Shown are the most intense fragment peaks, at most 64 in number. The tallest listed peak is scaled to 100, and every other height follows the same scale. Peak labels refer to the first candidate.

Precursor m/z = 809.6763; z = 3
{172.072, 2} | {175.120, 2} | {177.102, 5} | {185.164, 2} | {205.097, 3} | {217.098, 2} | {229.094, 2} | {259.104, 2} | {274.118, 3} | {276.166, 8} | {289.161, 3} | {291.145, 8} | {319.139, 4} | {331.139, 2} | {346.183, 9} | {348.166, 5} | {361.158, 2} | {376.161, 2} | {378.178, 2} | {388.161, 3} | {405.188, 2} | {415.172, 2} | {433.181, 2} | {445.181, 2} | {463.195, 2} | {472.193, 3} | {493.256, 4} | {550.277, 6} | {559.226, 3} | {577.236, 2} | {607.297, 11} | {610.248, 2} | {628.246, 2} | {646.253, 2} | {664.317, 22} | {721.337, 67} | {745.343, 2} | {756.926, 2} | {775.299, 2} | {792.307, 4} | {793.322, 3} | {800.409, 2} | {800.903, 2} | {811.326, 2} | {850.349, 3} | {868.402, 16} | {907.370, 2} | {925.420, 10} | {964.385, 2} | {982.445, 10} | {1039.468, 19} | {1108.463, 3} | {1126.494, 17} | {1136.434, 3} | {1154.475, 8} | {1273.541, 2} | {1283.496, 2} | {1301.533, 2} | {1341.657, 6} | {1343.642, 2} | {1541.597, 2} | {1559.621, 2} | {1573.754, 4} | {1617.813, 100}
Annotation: {"y1 +R": 175.12, "y3 +GG": 289.16, "y4 +G": 346.18, "y5 +F": 493.26, "y6 +G": 550.28, "y7 +G": 607.30, "y8 +G": 664.32, "y9 +G": 721.34, "y10 +F": 868.40, "y11 +G": 925.42, "y12 +G": 982.45, "y13 +G": 1039.47, "y14 +S": 1126.49, "b3 +GGG": 172.07, "b4 +F": 319.14, "b5 +G": 376.16, "b6 +G": 433.18, "b8 +GS": 577.24, "b10 +SF": 811.33, "b16": 1301.53, "b20": 1559.62, "b6-H2O": 415.17, "b7-H2O": 472.19, "b8-H2O": 559.23, "b9-H2O": 646.25, "b10-H2O": 793.32, "b11-H2O": 850.35, "b12-H2O": 907.37, "b13-H2O": 964.39, "b15-H2O": 1136.43, "b16-H2O": 1283.50, "b20-H2O": 1541.60, "a4": 291.15, "a5": 348.17, "a6": 405.19, "GF-CO internal": 177.10, "GF internal": 205.10, "GGGG internal": 229.09, "GGGS internal": 259.10}
Interpretation: GGGFGGGSSFGGGS(fo)GFSGGGFGGGGFGGGR
Confidence in the match: strong, 85%
Close rivals: something unlisted - very weak, 15%
Modifications: formylation on S14
Chemical formula: C104H139N33O36
Precursor mass error: +0.4 ppm
Share of listed intensity explained: 61%
Taxon: Homo sapiens
Neutral mass: 2426.007 Da

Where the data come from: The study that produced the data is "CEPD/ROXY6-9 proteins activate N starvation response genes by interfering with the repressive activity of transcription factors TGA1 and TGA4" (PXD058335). Sample species: Arabidopsis thaliana. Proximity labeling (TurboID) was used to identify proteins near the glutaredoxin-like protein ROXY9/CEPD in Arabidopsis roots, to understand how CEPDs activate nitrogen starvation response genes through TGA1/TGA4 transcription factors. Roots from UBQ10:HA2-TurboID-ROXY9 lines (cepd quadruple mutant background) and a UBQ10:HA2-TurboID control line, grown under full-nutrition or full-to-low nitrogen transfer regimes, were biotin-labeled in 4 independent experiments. The digestion used trypsin. Mass spectrometer used: Q Exactive HF. Where isotope peaks gave a fragment's charge, it was converted to its singly charged m/z.